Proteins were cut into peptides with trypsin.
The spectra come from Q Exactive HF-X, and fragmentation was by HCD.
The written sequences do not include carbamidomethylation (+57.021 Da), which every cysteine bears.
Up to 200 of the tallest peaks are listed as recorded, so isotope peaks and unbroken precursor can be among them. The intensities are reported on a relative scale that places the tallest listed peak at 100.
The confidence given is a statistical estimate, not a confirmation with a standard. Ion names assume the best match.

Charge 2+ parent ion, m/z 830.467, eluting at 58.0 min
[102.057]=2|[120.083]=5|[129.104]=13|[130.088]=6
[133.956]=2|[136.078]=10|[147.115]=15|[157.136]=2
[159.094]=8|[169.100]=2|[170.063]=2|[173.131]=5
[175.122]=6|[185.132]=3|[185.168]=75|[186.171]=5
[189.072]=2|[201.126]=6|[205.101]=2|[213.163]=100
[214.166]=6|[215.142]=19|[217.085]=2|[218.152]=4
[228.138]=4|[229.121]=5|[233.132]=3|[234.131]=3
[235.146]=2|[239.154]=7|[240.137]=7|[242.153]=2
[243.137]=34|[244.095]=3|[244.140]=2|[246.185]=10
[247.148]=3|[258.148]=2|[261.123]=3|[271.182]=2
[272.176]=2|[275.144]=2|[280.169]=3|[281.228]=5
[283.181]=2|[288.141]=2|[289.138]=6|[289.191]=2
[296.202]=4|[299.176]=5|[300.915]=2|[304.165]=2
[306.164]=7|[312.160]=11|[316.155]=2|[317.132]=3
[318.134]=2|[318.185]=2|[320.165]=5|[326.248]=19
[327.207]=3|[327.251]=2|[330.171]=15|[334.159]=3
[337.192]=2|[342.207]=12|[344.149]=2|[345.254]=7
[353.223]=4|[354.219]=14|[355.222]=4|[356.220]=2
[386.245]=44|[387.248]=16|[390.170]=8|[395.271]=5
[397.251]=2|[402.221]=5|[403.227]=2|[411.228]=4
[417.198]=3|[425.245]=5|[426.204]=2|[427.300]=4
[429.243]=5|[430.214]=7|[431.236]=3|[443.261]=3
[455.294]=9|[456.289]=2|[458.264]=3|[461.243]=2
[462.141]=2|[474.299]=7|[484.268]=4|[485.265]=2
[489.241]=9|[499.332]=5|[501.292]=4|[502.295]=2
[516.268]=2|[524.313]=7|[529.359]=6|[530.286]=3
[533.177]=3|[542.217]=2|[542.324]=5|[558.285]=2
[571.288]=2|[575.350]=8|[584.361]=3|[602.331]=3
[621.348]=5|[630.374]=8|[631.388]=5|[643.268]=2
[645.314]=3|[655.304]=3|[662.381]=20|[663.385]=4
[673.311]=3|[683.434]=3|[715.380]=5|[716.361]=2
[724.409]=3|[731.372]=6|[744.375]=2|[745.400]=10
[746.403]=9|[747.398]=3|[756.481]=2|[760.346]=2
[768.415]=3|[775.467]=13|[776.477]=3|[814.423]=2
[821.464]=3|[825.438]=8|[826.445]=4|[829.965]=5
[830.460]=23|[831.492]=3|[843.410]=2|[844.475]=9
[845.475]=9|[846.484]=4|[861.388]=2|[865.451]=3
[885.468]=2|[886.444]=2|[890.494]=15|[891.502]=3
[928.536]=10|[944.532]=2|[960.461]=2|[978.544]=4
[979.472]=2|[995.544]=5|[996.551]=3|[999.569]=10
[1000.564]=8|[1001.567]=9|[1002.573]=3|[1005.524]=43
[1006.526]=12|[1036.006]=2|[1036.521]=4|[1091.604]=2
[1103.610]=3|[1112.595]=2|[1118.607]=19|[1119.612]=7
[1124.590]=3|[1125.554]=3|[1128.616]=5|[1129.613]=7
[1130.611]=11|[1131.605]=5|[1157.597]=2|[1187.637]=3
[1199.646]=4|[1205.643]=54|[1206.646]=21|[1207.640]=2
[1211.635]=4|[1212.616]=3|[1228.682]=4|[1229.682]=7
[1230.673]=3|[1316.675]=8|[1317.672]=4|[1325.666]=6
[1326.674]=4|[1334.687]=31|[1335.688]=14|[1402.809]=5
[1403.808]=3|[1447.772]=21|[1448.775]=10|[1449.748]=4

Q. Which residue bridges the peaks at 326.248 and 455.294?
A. That is a gap of 129.046, so it matches glutamate (E) (residue mass 129.043).

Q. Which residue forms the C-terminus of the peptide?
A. Lysine, written K.

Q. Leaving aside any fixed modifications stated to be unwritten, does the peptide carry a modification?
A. Modifications to report: none.

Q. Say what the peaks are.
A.
147.115 → y1
246.185 → y2
345.254 → y3
474.299 → y4
575.350 → y5
662.381 → y6
775.467 → y7
890.494 → y8
1005.524 → y9
1118.607 → y10
1205.643 → y11
1334.687 → y12
1447.772 → y13
213.163 → b2
326.248 → b3
455.294 → b4
542.324 → b5
885.468 → b8
129.104 → y1-H2O
130.088 → y1-NH3
456.289 → y4-H2O
1187.637 → y11-H2O
1316.675 → y12-H2O
715.380 → y13-H2O^2
524.313 → b5-H2O
185.168 → a2
427.300 → a4
821.464 → prec-H2O^2
173.131 → int. SL-CO
201.126 → int. SL
215.142 → int. IE-CO
217.085 → int. ES
229.121 → int. LD
243.137 → int. IE
312.160 → int. IES-H2O
316.155 → int. SLD
318.134 → int. STE
330.171 → int. IES
342.207 → int. VIE
344.149 → int. LDD
429.243 → int. VIES
102.057 → immonium E
186.171 → a2 isotope
214.166 → b2 isotope
244.140 → int. IE isotope
327.251 → b3 isotope
663.385 → y6 isotope
776.477 → y7 isotope
891.502 → y8 isotope
1006.526 → y9 isotope
1119.612 → y10 isotope
1206.646 → y11 isotope
1207.640 → y11 2nd isotope
1317.672 → y12-H2O isotope
1335.688 → y12 isotope
1448.775 → y13 isotope

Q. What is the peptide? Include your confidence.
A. LVIESLDDLSTEVVK
Estimated probability: 0.99
Other candidates: n/a

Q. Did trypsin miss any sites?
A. Missed sites: 0.

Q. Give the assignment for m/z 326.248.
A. The m/z 326.248 peak is b3, meaning the first 3 residues (LVI), charge 1+.

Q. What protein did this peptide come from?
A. Uncharacterized protein (BTBSAS_40052, A0A2X0QXV9, Brochothrix thermosphacta), residues 76 to 90 (shared; other genes: 1).